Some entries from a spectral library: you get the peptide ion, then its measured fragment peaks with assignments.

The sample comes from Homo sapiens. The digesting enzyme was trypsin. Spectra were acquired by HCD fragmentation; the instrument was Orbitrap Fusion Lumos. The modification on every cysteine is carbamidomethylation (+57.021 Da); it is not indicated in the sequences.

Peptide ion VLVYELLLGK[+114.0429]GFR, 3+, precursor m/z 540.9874
178.220	100.0
678.369	44.6 y5
185.164	25.6 a2
791.454	24.7 y6
904.531	20.1 y7
213.159	18.2 b2
562.317	17.4
235.144	14.7
136.075	13.5 imm(Y)
1017.633	12.9 y8
905.548	10.8
803.421	10.2
263.140	9.5
178.202	9.4
1146.650	9.1 y9
928.468	7.8
199.182	7.8
1243.313	7.3
232.864	7.1
187.145	7.1
953.516	7.0
656.354	6.8
944.320	6.5
178.190	6.4
147.113	6.1
224.187	5.8
166.085	5.6
177.494	5.4
215.139	5.4
147.965	4.8
Probability correct: 0.99

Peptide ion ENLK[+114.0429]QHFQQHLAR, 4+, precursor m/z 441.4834
178.223	100.0
359.241	68.8 y3
246.156	57.9 y2
496.299	47.7 y4
518.777	42.2 y8 2+
571.336	41.0
668.382	40.5
899.485	38.4 y7
574.299	34.5 y9-NH3 2+
624.359	34.0 y5
178.203	30.9
450.247	29.2 y7 2+
175.118	27.8 y1
346.188	27.0 y8 3+
573.802	24.7
450.911	21.0
249.098	20.7
582.804	20.3 y9 2+
271.140	19.3
249.153	17.9
226.082	17.8 b2-H2O
147.113	17.6
204.605	15.5
183.149	15.4
144.463	14.9
211.357	14.2
204.322	13.2
197.552	13.2
Probability correct: 0.99